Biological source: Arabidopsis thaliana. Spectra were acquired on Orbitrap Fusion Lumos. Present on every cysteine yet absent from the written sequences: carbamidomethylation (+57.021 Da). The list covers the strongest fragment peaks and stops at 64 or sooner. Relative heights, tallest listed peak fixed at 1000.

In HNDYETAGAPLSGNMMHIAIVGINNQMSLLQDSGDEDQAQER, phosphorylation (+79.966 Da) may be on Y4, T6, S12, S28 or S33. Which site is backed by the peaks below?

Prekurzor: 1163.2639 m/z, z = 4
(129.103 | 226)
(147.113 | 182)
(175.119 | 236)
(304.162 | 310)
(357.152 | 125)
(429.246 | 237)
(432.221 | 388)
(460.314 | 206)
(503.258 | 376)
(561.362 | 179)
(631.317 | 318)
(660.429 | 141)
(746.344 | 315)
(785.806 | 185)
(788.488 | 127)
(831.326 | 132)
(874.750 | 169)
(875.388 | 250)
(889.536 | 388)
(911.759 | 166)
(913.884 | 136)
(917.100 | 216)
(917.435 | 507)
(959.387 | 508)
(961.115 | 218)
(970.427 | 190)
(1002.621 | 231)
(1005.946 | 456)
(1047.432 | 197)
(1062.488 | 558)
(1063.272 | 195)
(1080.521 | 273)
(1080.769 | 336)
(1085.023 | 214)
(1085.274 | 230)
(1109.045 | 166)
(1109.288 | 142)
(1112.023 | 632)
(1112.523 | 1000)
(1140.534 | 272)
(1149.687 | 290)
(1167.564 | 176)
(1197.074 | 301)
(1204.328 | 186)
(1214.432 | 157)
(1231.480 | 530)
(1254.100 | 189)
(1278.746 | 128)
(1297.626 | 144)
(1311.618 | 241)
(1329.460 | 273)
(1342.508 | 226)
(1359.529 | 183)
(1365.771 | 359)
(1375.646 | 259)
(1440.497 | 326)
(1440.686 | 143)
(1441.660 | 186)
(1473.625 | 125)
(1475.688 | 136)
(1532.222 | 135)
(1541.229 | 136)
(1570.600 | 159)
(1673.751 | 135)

S33 fits y13^2+ at 785.806, y11 at 1329.460 and y13 at 1570.600; the alternative, S28, fails to. The assignment to S33 agrees with b19^2+ at 1005.946, b20^2+ at 1062.488 and b21^2+ at 1112.023, while the assignment to S12 does not. Checked against b9 at 959.387, b20^2+ at 1062.488 and b21^2+ at 1112.023: S33 fits, no fit for T6. The modified site is S33, giving HNDYETAGAPLSGNMMHIAIVGINNQMSLLQDS(ph)GDEDQAQER.

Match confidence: secure
Assignments: 175.119: y1, 304.162: y2, 357.152: int(NNQ), 432.221: y3, 503.258: y4, 631.317: y5, 746.344: y6, 785.806: y13^2+, 831.326: b7, 875.388: y7, 913.884: b17^2+, 917.100: b26^3+, 917.435: b26^3+ 13C, 959.387: b9, 970.427: b18^2+, 1005.946: b19^2+, 1047.432: y9, 1062.488: b20^2+, 1112.023: b21^2+, 1112.523: b21^2+ 13C, 1140.534: b22^2+, 1197.074: b23^2+, 1214.432: y10, 1231.480: y11-H3PO4, 1254.100: b24^2+, 1329.460: y11, 1440.497: y12-NH3, 1532.222: b29-NH3^2+, 1570.600: y13